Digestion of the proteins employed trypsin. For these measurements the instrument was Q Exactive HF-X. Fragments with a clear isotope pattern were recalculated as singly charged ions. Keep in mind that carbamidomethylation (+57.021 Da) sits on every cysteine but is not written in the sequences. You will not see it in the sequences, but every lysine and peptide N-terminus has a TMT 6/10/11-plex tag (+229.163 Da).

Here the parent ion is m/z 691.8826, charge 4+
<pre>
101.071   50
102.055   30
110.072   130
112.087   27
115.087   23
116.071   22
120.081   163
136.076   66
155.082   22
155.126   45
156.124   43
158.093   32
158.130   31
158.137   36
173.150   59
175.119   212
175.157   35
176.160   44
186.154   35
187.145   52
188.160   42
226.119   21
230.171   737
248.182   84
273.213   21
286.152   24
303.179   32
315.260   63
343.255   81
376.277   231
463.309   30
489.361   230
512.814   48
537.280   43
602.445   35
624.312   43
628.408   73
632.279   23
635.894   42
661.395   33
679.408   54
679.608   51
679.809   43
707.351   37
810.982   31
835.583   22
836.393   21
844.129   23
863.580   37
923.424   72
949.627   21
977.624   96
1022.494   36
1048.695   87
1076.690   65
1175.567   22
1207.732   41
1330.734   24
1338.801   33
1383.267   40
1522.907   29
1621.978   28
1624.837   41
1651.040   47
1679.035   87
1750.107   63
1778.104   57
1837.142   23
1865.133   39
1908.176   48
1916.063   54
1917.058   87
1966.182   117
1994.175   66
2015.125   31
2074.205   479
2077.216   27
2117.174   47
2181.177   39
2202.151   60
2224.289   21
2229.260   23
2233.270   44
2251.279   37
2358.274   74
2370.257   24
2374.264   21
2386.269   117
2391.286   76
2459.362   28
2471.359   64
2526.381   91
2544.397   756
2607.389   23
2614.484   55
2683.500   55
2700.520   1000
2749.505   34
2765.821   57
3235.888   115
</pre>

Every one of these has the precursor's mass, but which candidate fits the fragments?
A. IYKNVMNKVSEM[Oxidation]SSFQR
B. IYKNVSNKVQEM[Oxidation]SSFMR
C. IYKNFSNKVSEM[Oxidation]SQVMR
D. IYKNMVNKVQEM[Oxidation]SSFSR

Candidate A. In terms of matched b and y ions, the counts are 14 for A, 6 for B, 5 for C and 8 for D.

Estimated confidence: 0.99
Interpreted peaks: immonium Q 101.071 | immonium E 102.055 | immonium R-NH3 112.087 | immonium F 120.081 | immonium Y 136.076 | y1-NH3+ 158.093 | y1+ 175.119 | cleaved tag 230.171 | y2-NH3+ 286.152 | y2+ 303.179 | a1+ 315.260 | b1+ 343.255 | y4+ 537.280 | y5+ 624.312 | b7++ 661.395 | y6-CH4SO+ 707.351 | a3+ 835.583 | y7-CH4SO+ 836.393 | b3+ 863.580 | y8-CH4SO+ 923.424 | a4+ 949.627 | b4+ 977.624 | y9-CH4SO+ 1022.494 | a5+ 1048.695 | b5+ 1076.690 | b6+ 1207.732 | y12-CH4SO+ 1624.837 | a8+ 1651.040 | b8+ 1679.035 | a9+ 1750.107 | b9+ 1778.104 | a10+ 1837.142 | b10+ 1865.133 | a11+ 1966.182 | b11+ 1994.175 | b12-CH4SO+ 2077.216 | b14-CH4SO+ 2251.279 | y16-CH4SO+ 2358.274